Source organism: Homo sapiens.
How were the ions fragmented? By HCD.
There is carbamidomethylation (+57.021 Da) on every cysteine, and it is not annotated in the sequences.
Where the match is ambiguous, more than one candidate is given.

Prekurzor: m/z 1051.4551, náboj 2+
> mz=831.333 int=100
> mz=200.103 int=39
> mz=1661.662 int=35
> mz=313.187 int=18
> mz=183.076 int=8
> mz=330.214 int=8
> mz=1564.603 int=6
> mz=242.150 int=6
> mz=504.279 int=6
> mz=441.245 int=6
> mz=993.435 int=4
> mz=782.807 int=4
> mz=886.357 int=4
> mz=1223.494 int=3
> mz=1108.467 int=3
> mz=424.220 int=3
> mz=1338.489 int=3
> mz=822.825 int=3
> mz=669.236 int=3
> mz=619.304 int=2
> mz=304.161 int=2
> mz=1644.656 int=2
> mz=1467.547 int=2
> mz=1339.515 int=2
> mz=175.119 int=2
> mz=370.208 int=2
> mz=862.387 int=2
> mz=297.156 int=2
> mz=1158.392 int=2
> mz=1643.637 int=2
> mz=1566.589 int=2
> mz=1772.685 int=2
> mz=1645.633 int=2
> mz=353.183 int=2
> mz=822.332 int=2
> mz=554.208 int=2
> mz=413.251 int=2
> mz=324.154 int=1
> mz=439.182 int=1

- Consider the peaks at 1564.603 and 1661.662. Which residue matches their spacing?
  The gap comes to 97.059. The residue that fits is proline (P), residue mass 97.053.

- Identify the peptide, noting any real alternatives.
  AQLQPPEDDDMNEDTVER (prob. 0.99)

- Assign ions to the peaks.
  y1 175.12, b2-NH3 183.08, b2 200.10, internal QL 242.15, y2 304.16, b3 313.19, internal PPE 324.15, internal QLQ 370.21, a4 413.25, b4-NH3 424.22, internal PPED 439.18, b4 441.25, y4 504.28, internal PPEDD 554.21, y5 619.30, internal PPEDDD 669.24, y13²⁺ 782.81, y14-H2O²⁺ 822.33, y14-NH3²⁺ 822.83, y14²⁺ 831.33, y7 862.39, y15-H2O²⁺ 886.36, y8 993.44, y9 1108.47, y10 1223.49, y12 1467.55, y13 1564.60, y14-H2O 1643.64, y14-NH3 1644.66, y14 1661.66, y15-NH3 1772.69

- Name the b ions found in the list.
  b2, b3 and b4.

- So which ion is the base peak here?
  The peak at m/z 831.333 comes from y14²⁺, that is, the last 14 residues (PPEDDDMNEDTVER), charge 2+.

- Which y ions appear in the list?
  y1, y2, y4, y5, y7, y8, y9, y10, y12, y13 and y14.

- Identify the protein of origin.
  RELT-like protein 2 (RELL2, Q8NC24), residues 57 to 74.